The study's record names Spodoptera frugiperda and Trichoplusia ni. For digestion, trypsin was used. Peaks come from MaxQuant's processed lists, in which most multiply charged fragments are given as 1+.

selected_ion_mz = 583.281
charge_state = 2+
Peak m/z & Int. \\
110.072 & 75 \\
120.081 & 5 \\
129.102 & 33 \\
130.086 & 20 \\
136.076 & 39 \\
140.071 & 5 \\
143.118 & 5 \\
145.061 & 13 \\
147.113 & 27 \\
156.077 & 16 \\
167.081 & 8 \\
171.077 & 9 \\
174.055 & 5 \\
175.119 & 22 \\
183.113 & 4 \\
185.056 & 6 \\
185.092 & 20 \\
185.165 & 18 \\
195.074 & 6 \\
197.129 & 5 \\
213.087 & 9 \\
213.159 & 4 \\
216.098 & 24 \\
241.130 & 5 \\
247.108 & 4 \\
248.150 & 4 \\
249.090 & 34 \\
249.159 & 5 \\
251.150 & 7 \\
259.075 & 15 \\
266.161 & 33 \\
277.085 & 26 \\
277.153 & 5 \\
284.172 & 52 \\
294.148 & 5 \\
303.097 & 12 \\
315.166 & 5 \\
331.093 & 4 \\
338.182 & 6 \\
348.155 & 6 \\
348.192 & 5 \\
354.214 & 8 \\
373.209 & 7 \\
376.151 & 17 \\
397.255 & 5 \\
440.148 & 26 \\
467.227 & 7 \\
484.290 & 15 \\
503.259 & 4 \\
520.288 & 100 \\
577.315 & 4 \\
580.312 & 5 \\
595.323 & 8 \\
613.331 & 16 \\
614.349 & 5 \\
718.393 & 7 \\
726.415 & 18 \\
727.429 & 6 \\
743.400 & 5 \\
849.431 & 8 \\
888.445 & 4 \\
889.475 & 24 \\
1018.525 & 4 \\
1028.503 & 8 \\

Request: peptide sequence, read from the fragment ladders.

In neutral form, the 2+ precursor at m/z 583.281 has a mass of 1164.547 Da.

y ions: C-terminus first, starting mass water plus a proton (19.018):
y1 147.113: +128.095 = K
y2 284.172: +137.059 = H
y3 397.255: +113.083 = L/I
y4 484.290: +87.035 = S
y5 613.331: +129.041 = E
y6 726.415: +113.084 = L/I
y7 889.475: +163.060 = Y
y8 1018.525: +129.050 = E
Gap from the last y ion to MH+: 147.03 = M(+15.99)

From the N-terminus, the b series, with one proton (1.007) as its origin:
b2 277.085: +276.078 = possibly E + M(+15.99)
b3 440.148: +163.063 = Y

Assigned peptide M[+15.9949]EYLESIHK, theoretical mass 1164.549 Da. The steps do not tell L from I, so the letters chosen there are not shown by the ladders.

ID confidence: near certain
Annotation: Imm-H 110.072, y1-H2O 129.102, y1-NH3 130.086, Imm-Y 136.076, y1 147.113, b2-CH4SO 213.087, a2 249.090, int YL-CO 249.159, int IH 251.150, b2-H2O 259.075, y2-H2O 266.161, b2 277.085, int YL 277.153, y2 284.172, int SIH 338.182, b3-CH4SO 376.151, y3 397.255, b3 440.148, int ESIH 467.227, y4 484.290, y5-H2O 595.323, y5 613.331, y6 726.415, y7 889.475, y8 1018.525